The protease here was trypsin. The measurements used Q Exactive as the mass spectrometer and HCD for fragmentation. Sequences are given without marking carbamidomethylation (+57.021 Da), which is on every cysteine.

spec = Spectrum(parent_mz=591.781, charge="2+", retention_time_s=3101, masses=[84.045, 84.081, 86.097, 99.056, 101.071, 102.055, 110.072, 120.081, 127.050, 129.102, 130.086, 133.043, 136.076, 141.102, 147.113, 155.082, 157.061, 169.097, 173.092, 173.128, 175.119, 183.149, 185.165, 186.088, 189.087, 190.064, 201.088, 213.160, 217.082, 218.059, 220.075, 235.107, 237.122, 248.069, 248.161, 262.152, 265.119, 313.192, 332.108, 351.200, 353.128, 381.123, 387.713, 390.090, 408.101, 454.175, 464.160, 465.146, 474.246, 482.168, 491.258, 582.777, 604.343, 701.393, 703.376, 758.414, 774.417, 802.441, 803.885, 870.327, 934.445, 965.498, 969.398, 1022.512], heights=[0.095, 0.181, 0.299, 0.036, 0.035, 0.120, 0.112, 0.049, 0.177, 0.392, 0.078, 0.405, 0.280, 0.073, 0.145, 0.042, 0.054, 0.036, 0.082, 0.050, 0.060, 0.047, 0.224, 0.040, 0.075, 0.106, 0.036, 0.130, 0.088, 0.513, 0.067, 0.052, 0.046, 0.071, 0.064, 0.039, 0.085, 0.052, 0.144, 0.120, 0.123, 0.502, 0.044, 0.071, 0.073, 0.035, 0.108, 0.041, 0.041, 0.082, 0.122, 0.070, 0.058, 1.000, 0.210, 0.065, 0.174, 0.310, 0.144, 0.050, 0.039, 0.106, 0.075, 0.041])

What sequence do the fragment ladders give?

The precursor is at m/z 591.781, its charge is 2+, and its neutral mass is 1181.547 Da.

Beginning at water plus a proton (19.018), read the y ions from the C-terminus:
y1 175.119: +156.101 = R
y2 262.152: +87.033 = S
y4 491.258: +229.106 = possibly Q + T
y5 604.343: +113.085 = L/I
y6 701.393: +97.050 = P
y7 802.441: +101.048 = T
y8 965.498: +163.057 = Y
Step from the last y ion to MH+: 217.06 = possibly C(+57.02) + G

Reading from the N-terminal end, the b series starts at a proton (1.007):
b2 218.059: +217.052 = possibly C(+57.02) + G
b3 381.123: +163.064 = Y
b4 482.168: +101.045 = T

Sequence with mass gaps: <217.052>YTPL<229.106>SR. Read L as L or I.

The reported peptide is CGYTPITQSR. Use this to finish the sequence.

217.052 Da is C[Carbamidomethyl]G, whose residues add up to 217.052.
229.106 Da is TQ, whose residues add up to 229.106.
Calculated mass 1181.550 Da; observed 1181.547 Da.

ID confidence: high, 99%
Identified fragments:
701.393 → y6
218.059 → b2
381.123 → b3
133.043 → a1
802.441 → y7
86.097 → imm. L/I
136.076 → imm. Y
353.128 → a3
491.258 → y4
351.200 → y6^2
464.160 → b4-18
965.498 → y8
190.064 → a2
84.045 → imm. Q-17
265.119 → int YT
482.168 → b4
582.777 → precursor-18^2
175.119 → y1
604.343 → y5
237.122 → int YT-28
474.246 → y8-18^2
262.152 → y2
101.071 → imm. Q
454.175 → a4